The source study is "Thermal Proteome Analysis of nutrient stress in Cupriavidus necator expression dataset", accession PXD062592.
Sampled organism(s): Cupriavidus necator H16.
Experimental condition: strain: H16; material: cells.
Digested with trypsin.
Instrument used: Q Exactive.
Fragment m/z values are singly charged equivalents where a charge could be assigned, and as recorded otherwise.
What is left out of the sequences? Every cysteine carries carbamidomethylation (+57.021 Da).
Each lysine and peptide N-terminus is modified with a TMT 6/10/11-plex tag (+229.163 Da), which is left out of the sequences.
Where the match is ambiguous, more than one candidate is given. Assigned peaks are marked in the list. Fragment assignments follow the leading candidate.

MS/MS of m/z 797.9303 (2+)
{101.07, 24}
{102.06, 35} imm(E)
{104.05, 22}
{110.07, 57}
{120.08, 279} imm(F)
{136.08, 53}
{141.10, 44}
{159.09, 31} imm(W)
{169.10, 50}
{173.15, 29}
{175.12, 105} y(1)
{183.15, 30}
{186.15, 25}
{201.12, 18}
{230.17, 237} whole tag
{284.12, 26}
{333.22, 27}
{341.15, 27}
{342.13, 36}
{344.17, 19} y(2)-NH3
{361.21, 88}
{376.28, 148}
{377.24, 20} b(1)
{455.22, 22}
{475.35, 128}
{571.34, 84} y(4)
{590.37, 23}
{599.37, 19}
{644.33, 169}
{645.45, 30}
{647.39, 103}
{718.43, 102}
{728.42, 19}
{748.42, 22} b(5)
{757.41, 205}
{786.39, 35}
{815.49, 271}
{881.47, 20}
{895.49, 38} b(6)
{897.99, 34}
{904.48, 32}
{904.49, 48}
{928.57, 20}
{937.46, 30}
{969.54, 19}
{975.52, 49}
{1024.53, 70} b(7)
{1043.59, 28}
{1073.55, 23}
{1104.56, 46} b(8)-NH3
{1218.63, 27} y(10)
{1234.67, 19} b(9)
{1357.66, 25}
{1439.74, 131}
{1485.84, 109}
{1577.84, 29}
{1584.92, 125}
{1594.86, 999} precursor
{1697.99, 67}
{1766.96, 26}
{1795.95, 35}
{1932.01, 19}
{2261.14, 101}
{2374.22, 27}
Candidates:
1. FGNSIFEPLWR | 99%
Formula: C74[13C]4H112N17[15N]O18; Calculated monoisotopic mass: 1593.8507 Da; Share of listed intensity explained: 42%; Order not fixed by the main ion series: G2-I5, P8-L9